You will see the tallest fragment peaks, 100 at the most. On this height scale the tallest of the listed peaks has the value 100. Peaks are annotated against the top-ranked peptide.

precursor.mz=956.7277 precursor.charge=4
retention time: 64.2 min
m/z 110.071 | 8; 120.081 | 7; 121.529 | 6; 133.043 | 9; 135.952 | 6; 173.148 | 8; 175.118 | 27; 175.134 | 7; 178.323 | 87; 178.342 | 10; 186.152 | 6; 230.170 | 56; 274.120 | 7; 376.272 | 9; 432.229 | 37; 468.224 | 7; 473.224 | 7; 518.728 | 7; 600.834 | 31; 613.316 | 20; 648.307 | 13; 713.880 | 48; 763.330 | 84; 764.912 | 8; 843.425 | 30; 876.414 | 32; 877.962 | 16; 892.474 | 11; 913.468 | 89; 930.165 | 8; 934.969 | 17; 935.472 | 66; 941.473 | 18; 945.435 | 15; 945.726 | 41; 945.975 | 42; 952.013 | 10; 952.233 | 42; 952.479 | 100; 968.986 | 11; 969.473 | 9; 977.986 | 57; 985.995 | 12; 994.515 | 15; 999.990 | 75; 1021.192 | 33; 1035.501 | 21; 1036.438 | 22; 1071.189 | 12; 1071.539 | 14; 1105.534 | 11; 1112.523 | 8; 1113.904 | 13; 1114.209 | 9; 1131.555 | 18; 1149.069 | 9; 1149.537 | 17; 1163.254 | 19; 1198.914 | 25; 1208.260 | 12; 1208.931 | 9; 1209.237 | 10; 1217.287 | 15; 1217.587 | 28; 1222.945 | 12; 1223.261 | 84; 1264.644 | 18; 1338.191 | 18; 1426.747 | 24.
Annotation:
* 120.081 = F immonium
* 133.043 = C(cam) immonium
* 175.118 = y1
* 230.170 = whole tag
* 274.120 = int IC(cam)
* 432.229 = b2
* 468.224 = y3-NH3
* 600.834 = y7++
* 613.316 = y4
* 648.307 = b4
* 713.880 = y9++
* 763.330 = b5
* 843.425 = y17+++
* 876.414 = b6
* 877.962 = b11++
* 892.474 = y18+++
* 913.468 = y13++
* 930.165 = y19+++
* 935.472 = b12++
* 952.233 = prec-H2O++++
* 952.479 = prec-NH3++++
* 968.986 = y14-H2O++
* 969.473 = y14-NH3++
* 977.986 = y14++
* 994.515 = b20+++
* 999.990 = b13++
* 1021.192 = y21+++
* 1035.501 = y15++
* 1036.438 = b7
* 1071.189 = b22+++
* 1105.534 = b15++
* 1113.904 = b23+++
* 1131.555 = y24+++
* 1149.069 = b16++
* 1149.537 = b8
* 1217.287 = b25+++
* 1264.644 = y17++
* 1338.191 = y18++
* 1426.747 = y9
Best match: (tmt)-SDSEDIC(cam)LFTK(tmt)DEPNSTPEK(tmt)TEQFYR
Posterior probability: 99%
Not ruled out: none close
Modified residues: a TMT 6/10/11-plex tag on the N-terminus, carbamidomethylation on C7, a TMT 6/10/11-plex tag on K11 and a TMT 6/10/11-plex tag on K20
Calculated monoisotopic mass: 3822.8867 Da
Error: -1.3 ppm
Explained intensity: 67%
Cleavages seen: 18 of 25
Protein's organism: Homo sapiens
Precursor neutral mass: 3822.882 Da
Stretches of unproven order: S1-D2, S3-E4, T10-K11, P14-N15, P18-E19, T21-E22, F24-Y25

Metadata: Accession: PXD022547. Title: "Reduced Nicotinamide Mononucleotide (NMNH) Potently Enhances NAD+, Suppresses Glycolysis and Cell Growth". This one is from Homo sapiens. Conditions of this sample: material: cultured cells. The protease used was trypsin. MS instrument: Orbitrap Fusion Lumos | fragmentation: HCD.